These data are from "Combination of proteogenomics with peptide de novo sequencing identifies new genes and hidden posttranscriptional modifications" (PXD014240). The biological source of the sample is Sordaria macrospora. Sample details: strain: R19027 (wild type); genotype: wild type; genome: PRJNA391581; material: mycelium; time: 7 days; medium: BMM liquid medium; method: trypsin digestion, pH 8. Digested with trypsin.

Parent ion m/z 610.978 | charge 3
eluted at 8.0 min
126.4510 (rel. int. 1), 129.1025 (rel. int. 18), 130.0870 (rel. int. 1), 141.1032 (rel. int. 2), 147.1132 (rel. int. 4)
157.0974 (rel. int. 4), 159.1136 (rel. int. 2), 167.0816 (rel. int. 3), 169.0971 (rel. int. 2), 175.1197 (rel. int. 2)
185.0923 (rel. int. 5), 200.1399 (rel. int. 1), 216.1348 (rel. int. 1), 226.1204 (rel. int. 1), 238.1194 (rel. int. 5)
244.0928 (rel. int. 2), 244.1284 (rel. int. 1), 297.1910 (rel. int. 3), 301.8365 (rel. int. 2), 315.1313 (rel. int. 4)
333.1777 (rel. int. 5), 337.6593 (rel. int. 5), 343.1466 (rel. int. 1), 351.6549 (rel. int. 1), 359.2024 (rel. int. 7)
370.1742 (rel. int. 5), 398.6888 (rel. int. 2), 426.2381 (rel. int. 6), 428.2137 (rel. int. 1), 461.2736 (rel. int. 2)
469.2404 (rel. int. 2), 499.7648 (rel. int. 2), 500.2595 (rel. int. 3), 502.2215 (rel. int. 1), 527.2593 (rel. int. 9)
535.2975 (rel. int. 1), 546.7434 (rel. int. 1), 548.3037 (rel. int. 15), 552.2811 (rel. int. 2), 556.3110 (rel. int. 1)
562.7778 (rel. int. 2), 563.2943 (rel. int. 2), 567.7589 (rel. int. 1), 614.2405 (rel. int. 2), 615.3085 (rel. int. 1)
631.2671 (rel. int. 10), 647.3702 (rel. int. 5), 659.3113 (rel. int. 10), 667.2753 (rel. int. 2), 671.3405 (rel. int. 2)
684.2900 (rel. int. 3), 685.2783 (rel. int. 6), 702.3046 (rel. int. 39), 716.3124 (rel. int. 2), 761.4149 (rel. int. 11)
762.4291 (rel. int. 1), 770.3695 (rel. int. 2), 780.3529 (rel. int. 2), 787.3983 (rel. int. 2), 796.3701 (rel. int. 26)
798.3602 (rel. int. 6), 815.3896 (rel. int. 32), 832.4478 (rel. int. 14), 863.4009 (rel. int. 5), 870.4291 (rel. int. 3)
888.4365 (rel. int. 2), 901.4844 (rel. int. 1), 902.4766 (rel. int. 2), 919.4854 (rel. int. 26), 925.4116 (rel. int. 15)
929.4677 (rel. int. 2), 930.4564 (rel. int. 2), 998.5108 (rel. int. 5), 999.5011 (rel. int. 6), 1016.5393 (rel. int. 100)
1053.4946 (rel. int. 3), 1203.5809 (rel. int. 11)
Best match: GSDKNEALPSANVSKGEK
Assignment confidence: confident
Close rivals: none in contention
Modifications: none; Explained intensity: 70%; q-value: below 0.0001; Order not fixed by the main ion series: G1-N5, G16-E17
Annotation: {"y1 +K": 147.1132, "y3 +GE": 333.1777, "y4 +K": 461.2736, "y5 +S": 548.3037, "y6 +V": 647.3702, "y7 +N": 761.4149, "y8 +A": 832.4478, "y9 +S": 919.4854, "y10 +P": 1016.5393, "b5": 502.2215, "b6 +E": 631.2671, "b7 +A": 702.3046, "b7^2": 351.6549, "b8 +L": 815.3896, "y1-H2O": 129.1025, "y1-NH3": 130.0870, "y9-H2O": 901.4844, "y10-H2O": 998.5108, "y10-NH3": 999.5011, "y10-H2O^2": 499.7648, "y10-NH3^2": 500.2595, "y11-H2O^2": 556.3110, "b4-H2O": 370.1742, "b6-NH3": 614.2405, "b7-H2O": 684.2900, "b7-NH3": 685.2783, "b7-NH3^2": 343.1466, "b8-NH3": 798.3602, "b11-NH3": 1053.4946, "a8": 787.3983, "internal PS-CO": 157.0974, "internal PS-H2O": 167.0816, "internal PS": 185.0923, "internal SK": 216.1348, "internal NE": 244.0928, "internal DK": 244.1284, "internal NEA": 315.1313, "internal NEAL": 428.2137, "internal PSANV": 469.2404}